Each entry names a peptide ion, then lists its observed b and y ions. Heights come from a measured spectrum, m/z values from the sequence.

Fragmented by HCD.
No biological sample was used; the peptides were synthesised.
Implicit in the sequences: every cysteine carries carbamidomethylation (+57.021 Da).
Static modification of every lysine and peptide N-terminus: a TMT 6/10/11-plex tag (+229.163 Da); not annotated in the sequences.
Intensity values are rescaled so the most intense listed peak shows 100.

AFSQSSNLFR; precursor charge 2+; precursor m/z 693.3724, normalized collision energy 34
175.1190 <100> "y1"
301.2073 <89> "b1"
322.1874 <14> "y2"
435.2714 <9> "y3"
448.2757 <41> "b2"
535.3077 <12> "b3"
549.3143 <7> "y4"
636.3464 <9> "y5"
663.3663 <39> "b4"
723.3784 <24> "y6"
750.3984 <27> "b5"
837.4304 <16> "b6"
851.4370 <12> "y7"
938.4690 <45> "y8"
951.4733 <69> "b7"
1064.5574 <39> "b8"
1085.5375 <65> "y9"
1211.6259 <34> "b9"

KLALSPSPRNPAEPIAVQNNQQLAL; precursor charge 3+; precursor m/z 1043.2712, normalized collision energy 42
132.1019 <7> "y1"
203.1390 <11> "y2"
294.2177 <5> "b1++"
316.2231 <1> "y3"
350.7597 <12> "b2++"
386.2783 <33> "b3++"
442.8203 <20> "b4++"
486.3363 <27> "b5++"
534.8627 <2> "b6++"
578.3787 <18> "b7++"
587.4281 <65> "b1"
700.5121 <28> "b2"
704.9557 <24> "b9++"
761.9771 <22> "b10++"
771.5493 <33> "b3"
810.5035 <4> "b11++"
846.0220 <23> "b12++"
884.6334 <25> "b4"
910.5433 <100> "b13++"
959.0698 <35> "b14++"
971.6653 <25> "b5"
1015.6118 <50> "b15++"
1051.1304 <59> "b16++"
1100.6646 <13> "b17++"
1155.7501 <11> "b7"
1164.6938 <5> "b18++"
1221.7153 <4> "b19++"
1278.7367 <2> "b20++"

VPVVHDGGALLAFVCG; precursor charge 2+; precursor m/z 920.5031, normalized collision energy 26
236.0699 <12> "y2"
329.2386 <7> "b1"
335.1384 <6> "y3"
482.2068 <4> "y4"
495.7821 <1> "b8++"
525.3598 <2> "b3"
531.3007 <11> "b9++"
553.2439 <3> "y5"
587.8427 <28> "b10++"
624.4282 <3> "b4"
644.3848 <43> "b11++"
666.3279 <2> "y6"
679.9033 <100> "b12++"
753.4375 <72> "b13++"
761.4871 <2> "b5"
779.4120 <1> "y7"
802.9717 <44> "b14++"
876.5141 <4> "b6"
882.9871 <14> "b15++"
1061.5941 <3> "b9"
1174.6782 <4> "b10"
1287.7622 <6> "b11"
1358.7993 <6> "b12"
1505.8678 <3> "b13"
1511.7675 <2> "y15"
1604.9362 <2> "b14"

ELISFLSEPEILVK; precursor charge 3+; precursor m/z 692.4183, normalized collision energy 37
359.2128 <9> "b1"
376.2757 <83> "y1"
464.3075 <9> "y6++"
472.2969 <21> "b2"
475.3441 <100> "y2"
585.3809 <33> "b3"
588.4282 <76> "y3"
672.4130 <48> "b4"
701.5123 <36> "y4"
802.4791 <10> "y12++"
819.4814 <52> "b5"
830.5549 <12> "y5"
927.6076 <44> "y6"
932.5654 <28> "b6"
1019.5975 <16> "b7"
1143.6823 <3> "y8"
1148.6400 <27> "b8"
1374.7355 <4> "b10"

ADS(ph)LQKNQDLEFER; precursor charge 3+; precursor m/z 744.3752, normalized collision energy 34
175.1190 <100> "y1"
226.1186 <3> "y3++"
301.2073 <19> "b1"
304.1616 <7> "y2"
416.2343 <89> "b2"
451.2299 <47> "y3"
580.2725 <6> "y4"
583.2326 <2> "b3"
591.3202 <17> "b6++"
648.3417 <9> "b7++"
693.3566 <85> "y5"
704.3751 <27> "y9++"
768.4044 <13> "y10++"
769.8845 <31> "b9++"
808.3835 <7> "y6"
824.3752 <5> "b5"
824.9464 <34> "y11++"
826.4265 <5> "b10++"
890.9478 <9> "b11++"
908.4456 <9> "y12++"
936.4421 <5> "y7"
964.4820 <1> "b12++"
1029.0033 <10> "b13++"
1050.4851 <8> "y8"

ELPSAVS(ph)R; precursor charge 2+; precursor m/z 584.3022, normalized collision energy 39
175.1190 <26> "y1"
359.2128 <100> "b1"
472.2969 <83> "b2"
569.3496 <7> "b3"
656.3817 <39> "b4"
727.4188 <44> "b5"
826.4872 <5> "b6"

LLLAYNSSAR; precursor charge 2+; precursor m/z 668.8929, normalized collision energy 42
175.1190 <79> "y1"
246.1561 <12> "y2"
333.1881 <11> "y3"
343.2543 <90> "b1"
420.2201 <11> "y4"
456.3383 <77> "b2"
534.2631 <9> "y5"
569.4224 <71> "b3"
640.4595 <100> "b4"
697.3264 <15> "y6"
768.3635 <29> "y7"
803.5228 <25> "b5"
881.4476 <28> "y8"
917.5658 <10> "b6"
994.5316 <39> "y9"
1004.5978 <3> "b7"
1091.6299 <2> "b8"

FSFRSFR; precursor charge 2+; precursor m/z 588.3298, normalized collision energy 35
175.1190 <100> "y1"
322.1874 <15> "y2"
377.2386 <40> "b1"
384.2237 <35> "b4++"
400.2141 <4> "y6++"
409.2194 <28> "y3"
427.7397 <20> "b5++"
464.2707 <32> "b2"
501.2740 <41> "b6++"
565.3205 <20> "y4"
611.3391 <21> "b3"
712.3889 <7> "y5"
767.4402 <19> "b4"
799.4210 <21> "y6"
854.4722 <9> "b5"

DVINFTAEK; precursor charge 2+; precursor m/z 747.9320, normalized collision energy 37
345.1971 <100> "b1"
376.2757 <79> "y1"
444.2656 <86> "b2"
505.3183 <29> "y2"
557.3496 <50> "b3"
576.3555 <36> "y3"
671.3926 <43> "b4"
677.4031 <43> "y4"
818.4610 <29> "b5"
824.4716 <29> "y5"
919.5087 <21> "b6"
938.5145 <43> "y6"
990.5458 <14> "b7"
1051.5985 <29> "y7"
1119.5884 <14> "b8"
1150.6670 <14> "y8"

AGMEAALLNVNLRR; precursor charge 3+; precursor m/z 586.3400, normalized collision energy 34
166.1137 <1> "y2++"
175.1190 <76> "y1"
222.6557 <2> "y3++"
279.6772 <4> "y4++"
301.2073 <11> "b1"
329.2114 <10> "y5++"
331.2201 <3> "y2"
358.2288 <7> "b2"
386.2328 <8> "y6++"
442.7749 <15> "y7++"
444.3041 <3> "y3"
489.2693 <14> "b3"
499.3169 <10> "y8++"
534.8354 <5> "y9++"
558.3470 <16> "y4"
570.3540 <44> "y10++"
618.3119 <41> "b4"
634.8753 <5> "y11++"
657.4155 <9> "y5"
689.3490 <51> "b5"
700.3956 <4> "y12++"
728.9063 <20> "y13++"
760.3861 <100> "b6"
771.4584 <20> "y6"
791.9504 <49> "b13++"
873.4702 <45> "b7"
884.5425 <8> "y7"
986.5542 <8> "b8"
997.6265 <2> "y8"
1100.5972 <4> "b9"

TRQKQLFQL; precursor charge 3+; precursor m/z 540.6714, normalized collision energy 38
132.1019 <6> "y1"
244.1631 <4> "b2++"
260.1605 <5> "y2"
308.1924 <2> "b3++"
407.2289 <2> "y3"
486.8214 <6> "b4++"
487.3190 <9> "b2"
503.3184 <100> "y6++"
550.8506 <13> "b5++"
607.3927 <13> "b6++"
645.3982 <2> "y8++"
680.9269 <16> "b7++"
744.9562 <5> "b8++"

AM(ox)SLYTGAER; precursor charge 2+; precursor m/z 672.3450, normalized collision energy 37
175.1190 <100> "y1"
301.2073 <36> "b1"
304.1616 <4> "y2"
375.1987 <2> "y3"
432.2201 <18> "y4"
448.2427 <5> "b2"
533.2678 <10> "y5"
535.2748 <7> "b3"
648.3588 <15> "b4"
696.3311 <12> "y6"
809.4152 <35> "y7"
811.4221 <11> "b5"
896.4472 <33> "y8"
912.4698 <3> "b6"
969.4913 <6> "b7"
1040.5284 <5> "b8"
1043.4827 <2> "y9"
1169.5710 <4> "b9"

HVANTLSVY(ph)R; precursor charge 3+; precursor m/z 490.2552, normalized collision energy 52
175.1190 <19> "y1"
184.1182 <9> "b1++"
233.6524 <4> "b2++"
269.1710 <3> "b3++"
326.1924 <2> "b4++"
367.2291 <100> "b1"
418.1486 <8> "y2"
466.2975 <21> "b2"
517.2170 <5> "y3"
537.3347 <10> "b3"
604.2491 <16> "y4"
651.3776 <5> "b4"
717.3331 <3> "y5"